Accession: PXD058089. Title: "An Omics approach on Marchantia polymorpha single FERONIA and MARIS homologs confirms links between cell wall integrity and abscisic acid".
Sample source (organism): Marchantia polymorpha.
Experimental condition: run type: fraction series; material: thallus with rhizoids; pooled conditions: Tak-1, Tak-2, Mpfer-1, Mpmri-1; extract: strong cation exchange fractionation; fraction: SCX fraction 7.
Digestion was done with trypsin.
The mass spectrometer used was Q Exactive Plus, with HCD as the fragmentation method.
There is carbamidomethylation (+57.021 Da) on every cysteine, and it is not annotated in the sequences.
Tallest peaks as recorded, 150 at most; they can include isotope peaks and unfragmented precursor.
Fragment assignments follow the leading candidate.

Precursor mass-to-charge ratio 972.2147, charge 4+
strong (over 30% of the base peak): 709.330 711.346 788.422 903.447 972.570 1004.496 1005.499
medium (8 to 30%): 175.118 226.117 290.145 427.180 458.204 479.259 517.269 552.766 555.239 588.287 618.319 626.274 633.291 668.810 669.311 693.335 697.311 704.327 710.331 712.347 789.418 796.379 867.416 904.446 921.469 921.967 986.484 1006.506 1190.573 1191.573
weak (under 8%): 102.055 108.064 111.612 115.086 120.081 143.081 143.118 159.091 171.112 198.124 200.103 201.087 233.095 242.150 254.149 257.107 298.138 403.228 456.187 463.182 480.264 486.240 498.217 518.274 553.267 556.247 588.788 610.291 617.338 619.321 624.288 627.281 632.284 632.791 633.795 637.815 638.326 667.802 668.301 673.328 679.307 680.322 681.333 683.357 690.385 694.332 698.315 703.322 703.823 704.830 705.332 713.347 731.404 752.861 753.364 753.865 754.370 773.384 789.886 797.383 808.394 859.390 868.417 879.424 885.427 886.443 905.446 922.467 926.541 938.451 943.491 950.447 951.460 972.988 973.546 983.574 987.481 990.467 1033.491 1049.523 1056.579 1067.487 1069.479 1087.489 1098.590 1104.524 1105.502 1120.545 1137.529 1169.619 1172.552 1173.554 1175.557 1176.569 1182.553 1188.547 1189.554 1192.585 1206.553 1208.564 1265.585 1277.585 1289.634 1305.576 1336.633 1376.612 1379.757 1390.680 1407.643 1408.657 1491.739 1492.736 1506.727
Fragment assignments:
175.118,y1 +R
290.145,y2 +D
403.228,y3 +L
517.269,y4 +N
618.319,y5 +T
731.404,y6 +L
788.422,y7 +G
903.447,y8 +D
1004.496,y9 +T
1190.573,y10 +W
1289.634,y11 +V
1390.680,y12 +T
1491.739,y13 +T
456.187,b4
709.330,b7 +PGV
1206.553,b12
885.427,y8-H2O
986.484,y9-H2O
1172.552,y10-H2O
1182.553,y22-H2O^2
681.333,a7
115.086,int(AA-CO)
143.081,int(AA)
143.118,int(AV-CO)
171.112,int(AV)
198.124,int(PQ-CO)
200.103,int(AGA)
201.087,int(AE)
226.117,int(PQ)
242.150,int(AAV)
254.149,int(PGV)
298.138,int(PAE)
427.180,int(PAEE)
479.259,int(PQPGV)
498.217,int(PAEEA)
555.239,int(PAEEAG)
102.055,imm. E
159.091,imm. W
480.264,int(PQPGV)+i
518.274,y4+i
556.247,int(PAEEAG)+i
619.321,y5+i
710.331,b7+i
904.446,y8+i
905.446,y8+2i
987.481,y9-H2O+i
1005.499,y9+i
1006.506,y9+2i
1173.554,y10-H2O+i
1191.573,y10+i
1192.585,y10+2i
1492.736,y13+i
What it could be:
- M[+15.9949]T[-18.0106]PQPGVPAEEAGAAVAAESSTGTWTTVWTDGLTNLDR | 30%
- anything else | 70%
Neutral mass: 3884.830 Da